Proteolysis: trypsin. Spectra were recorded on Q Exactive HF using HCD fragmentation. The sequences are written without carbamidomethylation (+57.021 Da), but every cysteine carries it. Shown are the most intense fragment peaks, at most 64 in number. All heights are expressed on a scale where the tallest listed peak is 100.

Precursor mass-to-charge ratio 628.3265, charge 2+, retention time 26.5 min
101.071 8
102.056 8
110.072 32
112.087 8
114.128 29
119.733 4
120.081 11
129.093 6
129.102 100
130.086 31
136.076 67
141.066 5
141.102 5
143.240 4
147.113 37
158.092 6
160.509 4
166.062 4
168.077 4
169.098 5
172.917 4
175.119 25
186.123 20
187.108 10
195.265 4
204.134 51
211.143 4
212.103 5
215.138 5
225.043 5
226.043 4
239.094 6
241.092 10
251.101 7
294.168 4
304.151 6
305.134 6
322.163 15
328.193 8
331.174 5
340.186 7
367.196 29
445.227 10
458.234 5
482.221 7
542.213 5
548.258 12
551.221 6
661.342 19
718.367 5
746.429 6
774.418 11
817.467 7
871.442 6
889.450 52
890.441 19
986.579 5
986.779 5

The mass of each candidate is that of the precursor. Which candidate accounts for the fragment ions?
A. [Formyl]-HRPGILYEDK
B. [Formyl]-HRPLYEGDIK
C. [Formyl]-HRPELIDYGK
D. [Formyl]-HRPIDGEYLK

Best fit: C
For the b and y ions, the match counts are 3 for A, 3 for B, 12 for C and 3 for D.

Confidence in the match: fairly confident
Fragment ions: y1 +K = 147.113; y2 +G = 204.134; y3 +Y = 367.196; y4 +D = 482.221; b1 +[Formyl]-H = 166.062; b2 +R = 322.163; b4 +PE = 548.258; b5 +L = 661.342; b5²⁺ = 331.174; b6 +I = 774.418; b7 +D = 889.450; b7²⁺ = 445.227; y1-H2O = 129.102; y1-NH3 = 130.086; y2-H2O = 186.123; y2-NH3 = 187.108; b2-H2O = 304.151; b2-NH3 = 305.134; b7-H2O = 871.442; a2 = 294.168; a6 = 746.429; int PEL = 340.186; imm E = 102.056; imm H = 110.072; imm R-NH3 = 112.087; imm Y = 136.076